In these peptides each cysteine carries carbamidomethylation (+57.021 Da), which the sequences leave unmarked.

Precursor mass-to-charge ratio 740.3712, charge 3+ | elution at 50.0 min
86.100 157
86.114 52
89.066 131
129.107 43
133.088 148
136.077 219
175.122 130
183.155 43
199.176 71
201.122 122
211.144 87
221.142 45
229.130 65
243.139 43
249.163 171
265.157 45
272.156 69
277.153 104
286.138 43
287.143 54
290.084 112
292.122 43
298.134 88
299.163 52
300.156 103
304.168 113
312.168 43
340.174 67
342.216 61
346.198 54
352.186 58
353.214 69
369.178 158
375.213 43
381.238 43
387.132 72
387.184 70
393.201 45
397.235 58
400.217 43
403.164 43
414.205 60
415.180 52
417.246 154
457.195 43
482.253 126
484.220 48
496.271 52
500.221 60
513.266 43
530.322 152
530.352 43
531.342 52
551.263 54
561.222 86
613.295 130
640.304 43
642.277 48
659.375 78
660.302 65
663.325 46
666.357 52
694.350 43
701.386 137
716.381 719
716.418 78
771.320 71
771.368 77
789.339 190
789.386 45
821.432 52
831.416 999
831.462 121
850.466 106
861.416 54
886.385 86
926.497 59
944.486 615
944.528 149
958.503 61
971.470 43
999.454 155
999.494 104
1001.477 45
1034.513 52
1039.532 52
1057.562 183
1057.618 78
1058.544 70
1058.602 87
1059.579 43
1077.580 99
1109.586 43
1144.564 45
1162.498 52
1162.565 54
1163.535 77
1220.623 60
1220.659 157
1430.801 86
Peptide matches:
* EVSALCEPLYLIDGELLER: tentative, 50%
* EVSAICEPLYLIDGELLER: tentative, 50%
These differ only by I and L, which have the same mass.
Measured neutral mass: 2218.092 Da
Interpreted peaks, assuming the first:
| m/z | ion |
|---|---|
| 175.122 | y1 |
| 304.168 | y2 |
| 417.246 | y3 |
| 530.322 | y4 |
| 659.375 | y5 |
| 716.381 | y6 |
| 831.416 | y7 |
| 944.486 | y8 |
| 1220.659 | y10 |
| 1430.801 | y12 |
| 387.184 | b4 |
| 660.302 | b6 |
| 789.339 | b7 |
| 886.385 | b8 |
| 999.494 | b9 |
| 1162.565 | b10 |
| 400.217 | y3-17 |
| 926.497 | y8-18 |
| 298.134 | b3-18 |
| 369.178 | b4-18 |
| 482.253 | b5-18 |
| 771.320 | b7-18 |
| 201.122 | a2 |
| 211.144 | int(PL) |
| 277.153 | int(LY) |
| 286.138 | int(IDG) |
| 300.156 | int(GEL) |
| 387.132 | int(CEP) |
| 403.164 | int(LCE) |
| 415.180 | int(IDGE) |
| 500.221 | int(LCEP) |
| 136.077 | immonium Y |

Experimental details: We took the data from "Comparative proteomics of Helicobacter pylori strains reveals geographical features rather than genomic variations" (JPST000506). The protease used was trypsin.